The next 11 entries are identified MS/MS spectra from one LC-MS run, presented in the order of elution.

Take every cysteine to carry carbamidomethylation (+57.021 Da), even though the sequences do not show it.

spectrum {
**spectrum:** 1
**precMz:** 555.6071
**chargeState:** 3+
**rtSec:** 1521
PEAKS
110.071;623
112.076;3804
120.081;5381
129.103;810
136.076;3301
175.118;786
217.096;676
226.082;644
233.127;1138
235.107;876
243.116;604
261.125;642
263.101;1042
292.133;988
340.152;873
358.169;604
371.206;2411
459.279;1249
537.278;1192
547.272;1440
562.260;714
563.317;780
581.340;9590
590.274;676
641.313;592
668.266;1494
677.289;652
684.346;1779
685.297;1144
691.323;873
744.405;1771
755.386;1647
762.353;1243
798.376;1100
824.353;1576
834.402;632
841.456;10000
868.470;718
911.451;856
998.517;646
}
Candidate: AVDNQLYVATCSPAR
Est. probability: 90%
Other contenders: none close
Precursor error: +0.4 ppm
Explained intensity: 11%
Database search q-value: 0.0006
Peak identities: 136.076: immonium Y, 175.118: y1+, 590.274: y5+, 641.313: b6+, 691.323: y6+, 762.353: y7+

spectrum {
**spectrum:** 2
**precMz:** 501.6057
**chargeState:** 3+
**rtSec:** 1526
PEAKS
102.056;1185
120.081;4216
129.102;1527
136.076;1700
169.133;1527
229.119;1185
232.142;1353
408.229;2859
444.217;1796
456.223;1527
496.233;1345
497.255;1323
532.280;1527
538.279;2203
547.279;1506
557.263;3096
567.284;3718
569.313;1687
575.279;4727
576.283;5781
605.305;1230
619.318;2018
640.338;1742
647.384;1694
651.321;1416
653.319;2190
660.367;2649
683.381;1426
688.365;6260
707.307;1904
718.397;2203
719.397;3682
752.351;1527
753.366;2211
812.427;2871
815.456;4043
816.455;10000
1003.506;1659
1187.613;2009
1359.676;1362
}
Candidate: TRETSLPVEEITK
Est. probability: 90%
Other contenders: none close
Precursor error: -2.3 ppm
Explained intensity: 29%
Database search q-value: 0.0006
Peak identities: 102.056: immonium E, 129.102: y1-H2O+, 408.229: y7++, 557.263: b5-H2O+, 575.279: b5+, 660.367: a6+, 688.365: b6+, 718.397: y6+, 815.456: y7+

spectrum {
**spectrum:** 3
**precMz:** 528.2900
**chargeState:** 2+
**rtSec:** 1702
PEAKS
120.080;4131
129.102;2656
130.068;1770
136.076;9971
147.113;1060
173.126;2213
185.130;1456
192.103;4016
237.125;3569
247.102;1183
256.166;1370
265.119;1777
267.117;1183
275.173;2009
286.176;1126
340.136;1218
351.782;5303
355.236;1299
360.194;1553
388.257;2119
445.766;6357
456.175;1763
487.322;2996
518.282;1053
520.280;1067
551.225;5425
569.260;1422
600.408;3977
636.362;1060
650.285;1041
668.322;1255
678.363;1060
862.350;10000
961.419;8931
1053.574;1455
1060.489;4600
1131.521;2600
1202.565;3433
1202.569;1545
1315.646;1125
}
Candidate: (pyro)-QESQIVLAGK
Est. probability: 90%
Other contenders: none close
Precursor error: -0.4 ppm
Explained intensity: 17%
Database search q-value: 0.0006
Peak identities: 129.102: y1-H2O+, 147.113: y1+, 275.173: y3+, 388.257: y4+, 456.175: b4+, 487.322: y5+, 569.260: b5+, 600.408: y6+, 668.322: b6+

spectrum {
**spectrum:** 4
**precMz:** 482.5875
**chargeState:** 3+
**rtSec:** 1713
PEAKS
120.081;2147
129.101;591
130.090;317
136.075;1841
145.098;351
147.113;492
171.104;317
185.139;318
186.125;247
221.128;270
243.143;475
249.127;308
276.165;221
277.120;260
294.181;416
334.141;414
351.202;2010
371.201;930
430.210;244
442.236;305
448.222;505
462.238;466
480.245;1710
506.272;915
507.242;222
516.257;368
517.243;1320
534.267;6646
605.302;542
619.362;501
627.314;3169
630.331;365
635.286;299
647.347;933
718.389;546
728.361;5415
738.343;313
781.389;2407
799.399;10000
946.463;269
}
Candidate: NKQYIATFEGFK
Est. probability: 99%
Other contenders: none close
Precursor error: +3.9 ppm
Explained intensity: 88%
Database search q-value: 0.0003
Peak identities: 120.081: immonium F, 129.101: y1-H2O+, 136.075: immonium Y, 147.113: y1+, 243.143: b2+, 277.120: internal FE, 294.181: y2+, 334.141: internal FEG, 351.202: y3+, 371.201: b3+, 462.238: y4-H2O+, 480.245: y4+, 506.272: a4+, 516.257: b4-H2O+, 517.243: b4-NH3+, 534.267: b4+, 627.314: y5+, 647.347: b5+, 718.389: b6+, 728.361: y6+, 781.389: y7-H2O+, 799.399: y7+

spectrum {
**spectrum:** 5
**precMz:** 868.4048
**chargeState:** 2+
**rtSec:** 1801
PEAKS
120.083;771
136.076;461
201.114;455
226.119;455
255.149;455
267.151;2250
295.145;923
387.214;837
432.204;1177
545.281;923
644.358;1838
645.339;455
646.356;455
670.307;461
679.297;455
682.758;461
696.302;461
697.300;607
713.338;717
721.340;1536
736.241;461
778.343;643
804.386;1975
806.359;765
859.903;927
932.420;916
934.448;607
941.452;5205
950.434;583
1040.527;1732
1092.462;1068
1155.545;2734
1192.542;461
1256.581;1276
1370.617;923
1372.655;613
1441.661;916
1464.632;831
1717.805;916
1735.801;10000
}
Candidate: FFANTDVHCVLCPR
Est. probability: 99%
Other contenders: none close
Precursor error: -1.1 ppm
Explained intensity: 79%
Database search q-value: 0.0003
Peak identities: 120.083: immonium F, 255.149: y2-NH3+, 267.151: a2+, 295.145: b2+, 432.204: y3+, 545.281: y4+, 644.358: y5+, 696.302: b6+, 721.340: y12++, 778.343: b7-NH3+, 804.386: y6+, 859.903: p-NH3++, 932.420: b8+, 941.452: y7+, 1040.527: y8+, 1092.462: b9+, 1155.545: y9+, 1256.581: y10+, 1370.617: y11+, 1441.661: y12+, 1464.632: b12+, 1735.801: p+

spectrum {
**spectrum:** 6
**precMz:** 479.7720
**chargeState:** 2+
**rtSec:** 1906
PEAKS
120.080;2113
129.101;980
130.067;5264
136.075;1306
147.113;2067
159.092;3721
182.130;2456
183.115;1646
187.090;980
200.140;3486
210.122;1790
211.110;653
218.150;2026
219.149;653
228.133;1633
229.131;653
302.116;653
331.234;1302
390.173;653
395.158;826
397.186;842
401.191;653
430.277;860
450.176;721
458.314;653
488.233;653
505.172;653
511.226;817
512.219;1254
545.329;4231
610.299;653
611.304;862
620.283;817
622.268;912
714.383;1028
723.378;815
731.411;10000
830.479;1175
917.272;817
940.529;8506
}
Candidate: QVWDVLAK
Est. probability: 99%
Other contenders: none close
Precursor error: +1.1 ppm
Explained intensity: 55%
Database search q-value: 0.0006
Peak identities: 129.101: y1-H2O+, 147.113: y1+, 159.092: immonium W, 200.140: a2+, 210.122: b2-H2O+, 211.110: b2-NH3+, 218.150: y2+, 228.133: b2+, 302.116: internal WD, 331.234: y3+, 397.186: b3-NH3+, 511.226: b4-H2O+, 512.219: b4-NH3+, 545.329: y5+, 610.299: b5-H2O+, 714.383: y6-NH3+, 723.378: b6-H2O+, 731.411: y6+, 830.479: y7+

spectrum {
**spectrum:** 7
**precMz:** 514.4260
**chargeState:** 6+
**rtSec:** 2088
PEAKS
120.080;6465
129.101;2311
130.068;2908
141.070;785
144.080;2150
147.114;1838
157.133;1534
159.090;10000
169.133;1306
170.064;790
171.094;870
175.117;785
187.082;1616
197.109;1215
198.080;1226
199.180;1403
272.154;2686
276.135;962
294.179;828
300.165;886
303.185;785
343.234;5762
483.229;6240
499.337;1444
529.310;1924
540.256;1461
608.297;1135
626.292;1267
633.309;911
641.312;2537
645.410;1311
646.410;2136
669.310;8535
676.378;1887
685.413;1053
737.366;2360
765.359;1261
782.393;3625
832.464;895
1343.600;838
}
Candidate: RDPNWILADSNDQTAHDKNTLFWPVK
Est. probability: 90%
Other contenders: none close
Precursor error: +0.6 ppm
Explained intensity: 58%
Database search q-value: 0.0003
Peak identities: 120.080: immonium F, 129.101: y1-H2O+, 147.114: y1+, 159.090: immonium W, 343.234: y3+, 483.229: b4+, 529.310: y4+, 641.312: a5+, 669.310: b5+, 676.378: y5+, 765.359: b6-NH3+, 782.393: b6+

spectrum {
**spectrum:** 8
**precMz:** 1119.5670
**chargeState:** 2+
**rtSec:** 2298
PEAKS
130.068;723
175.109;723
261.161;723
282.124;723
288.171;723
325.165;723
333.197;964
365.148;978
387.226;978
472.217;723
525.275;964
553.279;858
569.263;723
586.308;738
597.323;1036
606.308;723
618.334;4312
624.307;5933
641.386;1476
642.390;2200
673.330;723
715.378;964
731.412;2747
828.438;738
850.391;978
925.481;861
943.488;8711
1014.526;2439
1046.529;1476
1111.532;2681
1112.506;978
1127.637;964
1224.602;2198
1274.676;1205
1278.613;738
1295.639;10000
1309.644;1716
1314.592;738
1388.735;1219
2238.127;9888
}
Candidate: HGSTGLAPENFLAPDIPSTWK
Est. probability: 99%
Other contenders: none close
Precursor error: +3.5 ppm
Explained intensity: 76%
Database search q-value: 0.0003
Peak identities: 261.161: internal FL, 282.124: b3+, 333.197: y2+, 553.279: b6+, 606.308: b7-H2O+, 618.334: y5+, 624.307: b7+, 731.412: y6+, 828.438: y7-H2O+, 850.391: b9+, 925.481: y8-H2O+, 943.488: y8+, 1014.526: y9+, 1046.529: b20++, 1111.532: b11+, 1224.602: b12+, 1274.676: y11+, 1278.613: b13-NH3+, 1295.639: b13+, 1388.735: y12+, 2238.127: p+

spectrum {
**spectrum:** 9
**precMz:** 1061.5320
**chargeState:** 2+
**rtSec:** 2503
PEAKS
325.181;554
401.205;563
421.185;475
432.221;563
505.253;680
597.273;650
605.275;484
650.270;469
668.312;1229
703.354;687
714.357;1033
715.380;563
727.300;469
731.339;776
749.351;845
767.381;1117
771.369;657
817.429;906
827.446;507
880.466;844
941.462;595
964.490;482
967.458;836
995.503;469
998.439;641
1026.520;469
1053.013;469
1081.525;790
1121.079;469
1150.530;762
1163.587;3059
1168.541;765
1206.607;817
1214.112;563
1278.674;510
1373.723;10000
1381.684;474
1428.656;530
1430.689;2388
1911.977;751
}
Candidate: AVTFGDGTPLPADIVYGCLR
Est. probability: 90%
Other contenders: none close
Precursor error: -3.3 ppm
Explained intensity: 50%
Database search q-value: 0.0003
Peak identities: 505.253: y4+, 668.312: y5+, 731.339: b8-H2O+, 749.351: b8+, 767.381: y6+, 880.466: y7+, 941.462: b10-H2O+, 995.503: y8+, 1053.013: p-NH3++, 1163.587: y10+, 1373.723: y12+

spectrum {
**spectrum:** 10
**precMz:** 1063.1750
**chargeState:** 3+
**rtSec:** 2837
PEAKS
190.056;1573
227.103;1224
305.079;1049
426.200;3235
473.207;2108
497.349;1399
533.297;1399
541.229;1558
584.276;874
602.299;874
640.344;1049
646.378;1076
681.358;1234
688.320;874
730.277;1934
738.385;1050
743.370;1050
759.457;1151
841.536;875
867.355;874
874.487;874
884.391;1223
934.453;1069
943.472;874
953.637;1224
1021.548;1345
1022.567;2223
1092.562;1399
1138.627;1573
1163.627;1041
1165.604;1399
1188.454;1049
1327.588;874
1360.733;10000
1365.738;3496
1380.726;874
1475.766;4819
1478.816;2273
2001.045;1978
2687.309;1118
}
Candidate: (ac)-M(ox)DPVNDWGNTPLNTVDPEIFDLIEKEK
Est. probability: 90%
Other contenders: none close
Precursor error: -1.1 ppm
Explained intensity: 49%
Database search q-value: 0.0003
Peak identities: 190.056: b1+, 227.103: internal PE, 305.079: b2+, 426.200: internal DPVN, 533.297: y4+, 646.378: y5+, 730.277: b6+, 738.385: y12++, 759.457: y6+, 874.487: y7+, 1021.548: y8+, 1188.454: b10+, 1360.733: y11+, 1475.766: y12+, 2687.309: y23+

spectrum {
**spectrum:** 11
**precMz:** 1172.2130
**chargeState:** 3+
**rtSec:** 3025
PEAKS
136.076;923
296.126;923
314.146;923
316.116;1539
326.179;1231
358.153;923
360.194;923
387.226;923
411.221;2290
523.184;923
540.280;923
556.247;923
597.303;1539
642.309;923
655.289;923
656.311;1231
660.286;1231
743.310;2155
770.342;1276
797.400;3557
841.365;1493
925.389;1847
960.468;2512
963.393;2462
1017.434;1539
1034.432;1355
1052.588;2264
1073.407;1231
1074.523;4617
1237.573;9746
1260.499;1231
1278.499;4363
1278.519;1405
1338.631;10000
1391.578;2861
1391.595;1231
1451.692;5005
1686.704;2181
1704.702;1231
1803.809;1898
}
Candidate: YTLAM(ox)M(ox)GYADELETTVLELTYNYGVTEYTK
Est. probability: 90%
Other contenders: none close
Precursor error: +2.2 ppm
Explained intensity: 68%
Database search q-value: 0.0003
Peak identities: 136.076: immonium Y, 316.116: internal ADE, 360.194: b3-H2O+, 411.221: y3+, 743.310: b6+, 797.400: y7+, 960.468: y8+, 963.393: b8+, 1034.432: b9+, 1074.523: y9+, 1237.573: y10+, 1260.499: b11-H2O+, 1278.499: b11+, 1338.631: y11+, 1391.578: b12+, 1451.692: y12+, 1704.702: b15-H2O+, 1803.809: b16-H2O+

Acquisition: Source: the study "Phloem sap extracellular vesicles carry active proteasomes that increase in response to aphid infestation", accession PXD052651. This sample is of Cucumis melo var. momordica origin. Recorded for this sample: material: phloem sap extracellular vesicles. Proteolytic enzyme: trypsin. Instrument used: TripleTOF 5600.